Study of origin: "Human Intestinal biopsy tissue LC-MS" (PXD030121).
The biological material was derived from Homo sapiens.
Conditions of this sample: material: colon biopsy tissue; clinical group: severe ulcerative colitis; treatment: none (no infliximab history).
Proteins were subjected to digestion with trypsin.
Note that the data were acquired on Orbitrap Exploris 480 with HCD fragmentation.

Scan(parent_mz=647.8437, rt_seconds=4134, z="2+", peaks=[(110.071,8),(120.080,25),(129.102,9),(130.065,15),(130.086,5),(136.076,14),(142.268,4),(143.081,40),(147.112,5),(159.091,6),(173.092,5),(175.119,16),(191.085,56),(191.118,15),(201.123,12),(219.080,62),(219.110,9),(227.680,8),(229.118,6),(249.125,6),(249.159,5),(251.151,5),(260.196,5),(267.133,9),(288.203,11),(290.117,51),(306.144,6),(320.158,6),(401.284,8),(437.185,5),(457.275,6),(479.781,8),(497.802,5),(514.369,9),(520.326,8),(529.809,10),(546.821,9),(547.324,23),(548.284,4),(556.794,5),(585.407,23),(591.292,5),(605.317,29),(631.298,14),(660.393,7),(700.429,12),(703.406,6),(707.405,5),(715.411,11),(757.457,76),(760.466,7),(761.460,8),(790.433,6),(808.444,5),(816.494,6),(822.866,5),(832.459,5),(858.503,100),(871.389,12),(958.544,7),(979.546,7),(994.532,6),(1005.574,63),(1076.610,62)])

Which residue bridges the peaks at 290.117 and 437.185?
A residue mass of 147.068, that of phenylalanine (F), matches the observed gap of 147.068.

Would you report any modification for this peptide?
Negative.

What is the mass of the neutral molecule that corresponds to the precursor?
A neutral mass of 1293.673 Da follows from (m/z − 1.00728) × 2.

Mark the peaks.
175.12 → y1
288.20 → y2
401.28 → y3
514.37 → y4
585.41 → y5
700.43 → y6
757.46 → y7
858.50 → y8
1005.57 → y9
1076.61 → y10
219.08 → b2
290.12 → b3
437.19 → b4
191.09 → a2
249.13 → int. FT
306.14 → int. FTG
320.16 → int. AFT
120.08 → Imm-F

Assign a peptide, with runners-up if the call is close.
- SMAFTGDALLIR (99%)

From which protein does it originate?
Persulfide dioxygenase ETHE1, mitochondrial (ETHE1, O95571), residues 148 to 159.

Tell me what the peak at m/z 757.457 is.
For m/z 757.457, the assignment is y7: the last 7 residues (GDALLIR), charge 1+.

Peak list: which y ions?
y1, y2, y3, y4, y5, y6, y7, y8, y9 and y10.